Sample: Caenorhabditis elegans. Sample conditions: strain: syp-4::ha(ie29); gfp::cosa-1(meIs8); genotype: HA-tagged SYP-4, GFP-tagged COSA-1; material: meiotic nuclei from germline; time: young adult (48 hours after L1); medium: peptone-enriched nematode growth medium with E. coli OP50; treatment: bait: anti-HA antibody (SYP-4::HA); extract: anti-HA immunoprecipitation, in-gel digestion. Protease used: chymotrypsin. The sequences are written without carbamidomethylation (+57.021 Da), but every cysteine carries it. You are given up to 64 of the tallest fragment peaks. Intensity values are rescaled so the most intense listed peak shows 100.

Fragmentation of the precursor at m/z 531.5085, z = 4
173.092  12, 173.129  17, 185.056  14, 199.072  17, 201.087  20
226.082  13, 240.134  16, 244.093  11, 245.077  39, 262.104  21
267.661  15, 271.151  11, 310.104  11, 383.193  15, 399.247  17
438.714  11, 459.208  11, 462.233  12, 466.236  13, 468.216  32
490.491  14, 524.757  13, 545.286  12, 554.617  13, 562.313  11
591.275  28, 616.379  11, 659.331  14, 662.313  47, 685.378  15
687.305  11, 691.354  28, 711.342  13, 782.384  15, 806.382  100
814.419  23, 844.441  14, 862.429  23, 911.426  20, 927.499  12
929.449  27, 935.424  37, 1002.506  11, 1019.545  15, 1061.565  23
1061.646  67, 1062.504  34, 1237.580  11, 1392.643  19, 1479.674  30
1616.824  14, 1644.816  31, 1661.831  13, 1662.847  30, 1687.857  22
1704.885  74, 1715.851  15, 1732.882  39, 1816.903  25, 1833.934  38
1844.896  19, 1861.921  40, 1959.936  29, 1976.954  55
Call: RNKYEDEINKRTNAENE, high
Mods: none
Elemental formula: C86H139N29O34
Calculated mass: 2122.0039 Da
Precursor mass error: +0.5 ppm
Explained intensity: 43%
Bond coverage: 10 of 16
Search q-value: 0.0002
Protein's organism: Homo sapiens
Observed mass: 2122.005 Da
Termini: one end was not made by the enzyme
Peak labels:
mz,ion
806.382,b6
1704.885,a14
1861.921,b15
245.077,y2-NH3
1732.882,b14
1833.934,a15
935.424,b7
468.216,b7^2
1644.816,b13-NH3
691.354,b5
262.104,y2
1844.896,b15-NH3
399.247,b3
1715.851,b14-NH3
659.331,y11^2
1661.831,b13
554.617,b13^3
524.757,b8^2
545.286,b4-NH3
271.151,b2
562.313,b4
459.208,b7-H2O^2
244.093,y2-H2O